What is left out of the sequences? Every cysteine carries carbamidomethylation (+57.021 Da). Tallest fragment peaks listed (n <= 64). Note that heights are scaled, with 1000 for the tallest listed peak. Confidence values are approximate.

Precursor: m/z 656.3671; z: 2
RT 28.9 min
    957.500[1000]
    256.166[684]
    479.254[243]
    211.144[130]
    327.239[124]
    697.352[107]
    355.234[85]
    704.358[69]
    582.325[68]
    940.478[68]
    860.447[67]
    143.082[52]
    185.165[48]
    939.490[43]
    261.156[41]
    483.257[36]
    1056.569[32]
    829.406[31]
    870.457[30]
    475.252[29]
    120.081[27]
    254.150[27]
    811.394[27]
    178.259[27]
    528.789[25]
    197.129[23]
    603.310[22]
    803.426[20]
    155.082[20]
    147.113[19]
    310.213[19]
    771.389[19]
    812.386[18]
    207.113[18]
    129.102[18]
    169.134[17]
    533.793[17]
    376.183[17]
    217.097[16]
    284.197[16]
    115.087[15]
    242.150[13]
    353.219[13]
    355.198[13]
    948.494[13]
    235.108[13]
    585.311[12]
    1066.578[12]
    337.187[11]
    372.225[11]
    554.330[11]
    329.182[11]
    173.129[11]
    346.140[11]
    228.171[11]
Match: AALVPGVTQVDNK [99%]
Calculated monoisotopic mass: 1310.7194 Da | Mass error: +0.2 ppm | Intensity explained: 82% | Backbone bonds with an ion: 11 of 12 | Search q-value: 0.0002 | Protein: Ribosome assembly protein METTL17, mitochondrial (METTL17, Q9H7H0) | Taxon: Homo sapiens | Cleavage: one end was not made by the enzyme | Residues whose order the peaks leave open: none
Peaks accounted for:
a2 115.087
y1-H2O 129.102
b2 143.082
y1 147.113
int(PG) 155.082
int(VP-CO) 169.134
int(VP) 197.129
a3 228.171
int(VPG) 254.150
b3 256.166
y2 261.156
int(ALV) 284.197
int(LVP) 310.213
a4 327.239
int(VTQ) 329.182
int(VPGV) 353.219
int(PGVT) 355.198
b4 355.234
y3 376.183
y4 475.252
y9(2+) 479.254
int(PGVTQ) 483.257
y10(2+) 528.789
int(PGVTQV) 582.325
y5 603.310
y6 704.358
y7 803.426
y8 860.447
y9-H2O 939.490
y9-NH3 940.478
y9 957.500
y10 1056.569

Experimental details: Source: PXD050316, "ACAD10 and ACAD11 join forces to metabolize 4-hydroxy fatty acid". The specimen is from Homo sapiens. Recorded for this sample: material: cell lysate affinity pull-down; extract: anti-HA pull-down. The peptides come from proteins digested with trypsin. Acquired on Orbitrap Fusion Lumos with HCD.